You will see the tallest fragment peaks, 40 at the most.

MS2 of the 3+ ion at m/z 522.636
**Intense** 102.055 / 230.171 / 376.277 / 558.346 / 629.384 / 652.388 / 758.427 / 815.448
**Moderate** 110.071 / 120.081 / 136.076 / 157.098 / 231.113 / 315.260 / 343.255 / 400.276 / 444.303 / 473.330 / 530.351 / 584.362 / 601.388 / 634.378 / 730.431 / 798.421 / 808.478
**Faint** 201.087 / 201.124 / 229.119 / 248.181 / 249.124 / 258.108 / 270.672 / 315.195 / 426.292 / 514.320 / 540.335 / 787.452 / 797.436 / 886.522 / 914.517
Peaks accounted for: y1 = 376.277, b6 = 815.448, b3 = 558.346, tag ion = 230.171, b4 = 629.384, y3 = 652.388, b5 = 758.427, imm. E = 102.055, imm. F = 120.081, b1 = 343.255, b2 = 444.303, a4 = 601.388, y3-H2O = 634.378, a5 = 730.431, a1 = 315.260, int(GV) = 157.098, y5 = 808.478, a3 = 530.351, b6-NH3 = 798.421, b3-H2O = 540.335, int(VE-CO) = 201.124, int(AE) = 201.087, b7 = 914.517, a7 = 886.522, int(AEG) = 258.108, a6 = 787.452, b2-H2O = 426.292, b6-H2O = 797.436, int(VE) = 229.119
Putative peptide: [TMT6plex]-LTNAEGVEFK[TMT6plex]
Confidence: very strong
Modified residues: a TMT 6/10/11-plex tag on the N-terminus and a TMT 6/10/11-plex tag on K10
Elemental formula: C65[13C]8H118N14[15N]2O21
Monoisotopic mass: 1564.8867 Da
Share of listed intensity explained: 90%
Bond coverage: 8 of 9
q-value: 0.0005
Protein match: Signal recognition particle subunit SRP72 (SRP72, O76094)
Position in protein: 288-297
Species: Homo sapiens
Observed mass: 1564.886 Da

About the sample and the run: The sample was taken from Homo sapiens. Sample details: strain: iPSC line with NKX2-1 GFP and SFTPC tdTomato reporters; material: iPSC-derived alveolar epithelial type 2 cells; genotype: doxycycline-inducible KRAS G12D in AAVS1; extract: whole proteome; tmt mix: doxycycline vs vehicle. The proteins had been digested by trypsin. Acquired on Q Exactive HF-X. Processing: isotope clusters collapsed and converted to charge 1; other peaks left as measured.